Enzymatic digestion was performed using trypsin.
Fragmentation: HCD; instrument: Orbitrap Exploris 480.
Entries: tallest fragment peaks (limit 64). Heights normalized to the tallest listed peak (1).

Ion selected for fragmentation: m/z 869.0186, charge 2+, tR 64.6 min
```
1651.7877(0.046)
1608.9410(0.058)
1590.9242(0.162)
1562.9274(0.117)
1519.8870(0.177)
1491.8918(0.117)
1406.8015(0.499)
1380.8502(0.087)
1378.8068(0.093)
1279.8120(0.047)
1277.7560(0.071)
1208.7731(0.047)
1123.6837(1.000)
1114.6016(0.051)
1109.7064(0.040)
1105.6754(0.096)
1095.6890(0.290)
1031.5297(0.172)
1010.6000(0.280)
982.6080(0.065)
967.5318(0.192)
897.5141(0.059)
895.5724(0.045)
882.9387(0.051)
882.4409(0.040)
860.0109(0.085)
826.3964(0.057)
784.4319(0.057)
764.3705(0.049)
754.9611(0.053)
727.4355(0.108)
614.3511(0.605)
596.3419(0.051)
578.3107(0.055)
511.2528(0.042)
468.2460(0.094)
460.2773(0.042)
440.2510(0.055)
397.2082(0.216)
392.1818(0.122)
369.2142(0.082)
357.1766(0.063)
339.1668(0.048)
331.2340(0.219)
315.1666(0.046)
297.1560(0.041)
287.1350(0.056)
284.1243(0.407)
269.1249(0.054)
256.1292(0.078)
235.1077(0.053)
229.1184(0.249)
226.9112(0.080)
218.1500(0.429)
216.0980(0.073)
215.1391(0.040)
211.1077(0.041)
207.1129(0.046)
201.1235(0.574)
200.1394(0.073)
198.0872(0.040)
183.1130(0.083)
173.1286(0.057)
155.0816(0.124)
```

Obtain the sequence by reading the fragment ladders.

Precursor record: m/z 869.0186 | charge 2+ | neutral mass 1736.023 Da.

y series, C-terminal end first, starting from the mass of water plus a proton (19.018):
y2 218.1500: +199.1322 = possibly A + K
y3 331.2340: +113.0840 = L/I
y4 460.2773: +129.0433 = E
y6 614.3511: +154.0738 = possibly G + P
y7 727.4355: +113.0844 = L/I
y? 1109.7064: +382.2709 = a stretch that the mass alone does not identify
y? 1208.7731: +99.0667 = V
y? 1279.8120: +71.0389 = A
y? 1380.8502: +101.0382 = T
From the end of the y ladder to the whole peptide (MH+): 356.18 = a stretch that the mass alone does not identify

b series, N-terminal residue first, counted from a proton (1.007):
b2 229.1184: +228.1111 = possibly D + L/I, or E + V, or M + P
b3 357.1766: +128.0582 = Q
b? 784.4319: +427.2553 = a stretch that the mass alone does not identify
b? 897.5141: +113.0822 = L/I
b? 1010.6000: +113.0859 = L/I
b? 1123.6837: +113.0837 = L/I
b? 1277.7560: +154.0723 = possibly G + P
b? 1406.8015: +129.0455 = E
b? 1519.8870: +113.0855 = L/I
b? 1590.9242: +71.0372 = A
What is left from the last b ion to MH+ less water: 128.10 = K

Across the two ladders, b 784.4319 to the complement of y 1109.7064: 156.10 = R

The steps fix [228.1111]QTAVRLLL[154.0723]ELAK, where a mass stands for residues that they leave open. Any L could be I.

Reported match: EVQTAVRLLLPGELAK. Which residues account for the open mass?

EV weighs 228.111, for the gap of 228.1111.
PG weighs 154.074, for the gap of 154.0723.
Whole peptide: calculated 1736.020 Da, measured 1736.023.

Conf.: 99%
Labelled peaks: 155.0816 (internal PG); 200.1394 (y2-18); 201.1235 (a2); 211.1077 (b2-18); 218.1500 (y2); 229.1184 (b2); 284.1243 (internal PGE); 331.2340 (y3); 339.1668 (b3-18); 357.1766 (b3); 397.2082 (internal LPGE); 460.2773 (y4); 468.2460 (internal PGELA); 511.2528 (b5-18); 596.3419 (y6-18); 614.3511 (y6); 727.4355 (y7); 754.9611 (y14^2); 784.4319 (b7); 860.0109 (prec-18^2); 897.5141 (b8); 982.6080 (a9); 1010.6000 (b9); 1095.6890 (a10); 1105.6754 (b10-18); 1109.7064 (y10); 1123.6837 (b10); 1208.7731 (y11); 1277.7560 (b12); 1279.8120 (y12); 1378.8068 (a13); 1380.8502 (y13); 1406.8015 (b13); 1491.8918 (y14-17); 1519.8870 (b14); 1562.9274 (a15); 1590.9242 (b15)